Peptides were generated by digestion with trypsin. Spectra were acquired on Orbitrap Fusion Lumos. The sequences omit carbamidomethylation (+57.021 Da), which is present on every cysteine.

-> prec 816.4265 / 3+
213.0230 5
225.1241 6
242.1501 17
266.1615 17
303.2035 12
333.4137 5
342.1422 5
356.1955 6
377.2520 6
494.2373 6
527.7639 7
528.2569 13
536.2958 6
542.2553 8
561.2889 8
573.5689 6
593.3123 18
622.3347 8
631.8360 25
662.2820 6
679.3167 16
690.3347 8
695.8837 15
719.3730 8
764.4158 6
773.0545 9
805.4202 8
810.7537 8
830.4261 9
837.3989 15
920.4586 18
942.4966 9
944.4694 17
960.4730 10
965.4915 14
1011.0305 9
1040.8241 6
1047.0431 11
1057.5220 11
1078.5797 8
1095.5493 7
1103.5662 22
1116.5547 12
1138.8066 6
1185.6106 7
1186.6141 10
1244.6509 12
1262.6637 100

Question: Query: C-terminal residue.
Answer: Lysine, symbol K.

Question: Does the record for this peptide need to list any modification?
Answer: No modification to report.

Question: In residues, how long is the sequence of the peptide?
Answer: Residues: 21.

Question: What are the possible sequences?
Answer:
#1 IQNAHDLQHKPSIKFEEEGVK (prob. 0.99)

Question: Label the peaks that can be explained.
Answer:
1262.6637: y11
631.8360: y11^2
1103.5662: y19^2
593.3123: b10^2
920.4586: b8
266.1615: int HK
242.1501: b2
679.3167: b6
695.8837: y12^2
837.3989: y7
965.4915: y8
303.2035: y3
1244.6509: y11-18
1057.5220: b9
1011.0305: y17^2
942.4966: y16^2
810.7537: precursor-17^3
690.3347: y6
1078.5797: y9
561.2889: y5
1185.6106: b10
225.1241: b2-17
494.2373: int HDLQ
764.4158: y13^2
356.1955: b3